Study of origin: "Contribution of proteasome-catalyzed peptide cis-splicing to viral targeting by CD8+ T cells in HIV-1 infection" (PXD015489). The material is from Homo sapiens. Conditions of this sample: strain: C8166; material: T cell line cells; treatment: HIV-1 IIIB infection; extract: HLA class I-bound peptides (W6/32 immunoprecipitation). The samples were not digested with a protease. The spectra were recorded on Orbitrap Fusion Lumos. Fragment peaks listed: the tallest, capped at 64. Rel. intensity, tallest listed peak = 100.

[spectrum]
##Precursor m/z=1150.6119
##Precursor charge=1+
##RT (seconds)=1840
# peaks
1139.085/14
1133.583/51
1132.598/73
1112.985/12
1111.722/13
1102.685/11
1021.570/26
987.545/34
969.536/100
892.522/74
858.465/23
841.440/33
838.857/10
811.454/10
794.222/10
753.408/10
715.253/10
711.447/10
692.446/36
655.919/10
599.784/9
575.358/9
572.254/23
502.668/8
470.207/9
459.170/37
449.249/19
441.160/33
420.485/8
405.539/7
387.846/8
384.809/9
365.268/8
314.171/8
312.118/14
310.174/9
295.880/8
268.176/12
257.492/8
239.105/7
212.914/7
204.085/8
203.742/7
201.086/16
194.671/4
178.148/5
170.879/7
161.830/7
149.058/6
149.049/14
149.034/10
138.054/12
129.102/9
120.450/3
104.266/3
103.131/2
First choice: EEAEIIRKY
Assignment confidence: almost certain
Could also be: none close
Modified residues: none
Elemental formula: C51H83N13O17
Monoisotopic mass: 1149.6030 Da
Protein match: Poly [ADP-ribose] polymerase 1 (PARP1, P09874)
Position in protein: 809-817
Neutral mass: 1149.605 Da
Residues the ladder does not order: A3-E4, I6-R7
Annotated peaks: 201.086 is EA internal, 310.174 is y2, 314.171 is AEI internal, 441.160 is b4-H2O, 459.170 is b4, 572.254 is b5, 692.446 is y5, 841.440 is b7, 892.522 is y7, 969.536 is b8, 1021.570 is y8, 1132.598 is p-H2O, 1133.583 is p-NH3